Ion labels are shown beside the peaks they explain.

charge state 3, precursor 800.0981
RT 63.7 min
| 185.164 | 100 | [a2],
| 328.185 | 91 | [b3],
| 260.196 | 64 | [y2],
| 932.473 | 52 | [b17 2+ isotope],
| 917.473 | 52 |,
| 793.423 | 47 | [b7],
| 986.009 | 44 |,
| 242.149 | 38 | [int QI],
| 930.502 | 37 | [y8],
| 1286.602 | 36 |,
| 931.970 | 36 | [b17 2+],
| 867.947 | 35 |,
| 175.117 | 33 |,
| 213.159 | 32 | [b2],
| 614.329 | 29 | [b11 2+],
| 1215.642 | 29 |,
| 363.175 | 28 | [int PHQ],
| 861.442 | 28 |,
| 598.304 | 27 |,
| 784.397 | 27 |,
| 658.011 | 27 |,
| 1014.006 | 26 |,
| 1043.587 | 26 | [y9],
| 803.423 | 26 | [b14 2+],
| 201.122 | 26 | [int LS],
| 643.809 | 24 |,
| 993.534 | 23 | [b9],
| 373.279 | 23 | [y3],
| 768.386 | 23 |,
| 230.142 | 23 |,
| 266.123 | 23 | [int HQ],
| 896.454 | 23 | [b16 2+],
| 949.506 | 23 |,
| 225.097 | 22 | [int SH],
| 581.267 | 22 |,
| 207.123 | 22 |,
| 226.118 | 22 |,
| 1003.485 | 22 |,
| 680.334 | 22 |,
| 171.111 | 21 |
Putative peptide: LVDLSHQVTPHQIHDAAYLLK (prob. 0.99)
PTMs: none
Formula: C109H172N30O31
Calculated mass: 2397.2805 Da
Matched intensity: 56%
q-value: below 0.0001
Protein match: Adenosyl-chloride synthase (NITMOv2_3319, A0A0K2GGF8)
Location: 37-57
Organism: Nitrospira moscoviensis

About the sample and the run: organism=Nitrospira moscoviensis. Conditions of this sample: run type: fraction series; strain: M-1; genome: NZ_CP011801.1; material: cells; medium: NOB mineral salts medium with nitrite; setting: membrane bioreactor, steady state; extract: soluble protein fraction, high pH reversed-phase fractionated; fraction: high pH fraction 6. The protease used was trypsin. Spectrometer: Q Exactive.